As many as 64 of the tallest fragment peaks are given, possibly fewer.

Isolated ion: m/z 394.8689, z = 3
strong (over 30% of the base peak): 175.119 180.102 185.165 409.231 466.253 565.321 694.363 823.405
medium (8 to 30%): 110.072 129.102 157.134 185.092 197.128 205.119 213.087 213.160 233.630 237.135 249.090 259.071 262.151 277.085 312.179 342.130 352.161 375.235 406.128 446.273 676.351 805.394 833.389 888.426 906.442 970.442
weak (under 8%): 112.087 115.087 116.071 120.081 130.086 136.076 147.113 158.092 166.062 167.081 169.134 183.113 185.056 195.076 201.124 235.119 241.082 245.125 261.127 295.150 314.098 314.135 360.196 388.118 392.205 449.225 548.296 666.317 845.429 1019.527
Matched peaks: 110.072 immonium H, 112.087 immonium R-NH3, 158.092 y1-NH3, 175.119 y1, 185.165 a2, 205.119 y3++, 213.160 b2, 233.630 y4++, 235.119 internal-PH, 249.090 internal-M[+15.9949]E-CO, 261.127 internal-IM[+15.9949], 277.085 internal-M[+15.9949]E, 295.150 y2-NH3, 312.179 y2, 360.196 b3, 388.118 internal-M[+15.9949]EE-H2O, 392.205 y3-NH3, 406.128 internal-M[+15.9949]EE, 409.231 y3, 449.225 y4-NH3, 466.253 y4, 548.296 y5-NH3, 565.321 y5, 676.351 y6-H2O, 694.363 y6, 805.394 y7-H2O, 823.405 y7, 906.442 y8-CH4SO, 970.442 y8, 1019.527 y9-CH4SO
First choice: VIM[+15.9949]EEVGPHR
Reliability: very high, 99%
Alternatives: n/a
Formula: C50H83N15O16S
Theoretical neutral mass: 1181.5863 Da
Precursor error: -1.2 ppm
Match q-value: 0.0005
Precursor neutral mass: 1181.585 Da
Stretches of unproven order: V1-I2

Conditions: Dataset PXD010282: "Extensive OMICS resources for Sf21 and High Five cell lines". Species in the dataset: Spodoptera frugiperda and Trichoplusia ni. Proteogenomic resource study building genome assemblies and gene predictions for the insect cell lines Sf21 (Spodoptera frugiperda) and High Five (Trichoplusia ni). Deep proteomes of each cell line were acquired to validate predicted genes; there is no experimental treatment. Experimental condition: strain: Sf21; material: cells; extract: tryptic peptides, high pH reversed-phase prefractionated; method: MaxQuant Andromeda peak list, HCD FTMS. Protein digestion was performed with trypsin. Fragment m/z values are singly charged equivalents where a charge could be assigned, and as recorded otherwise.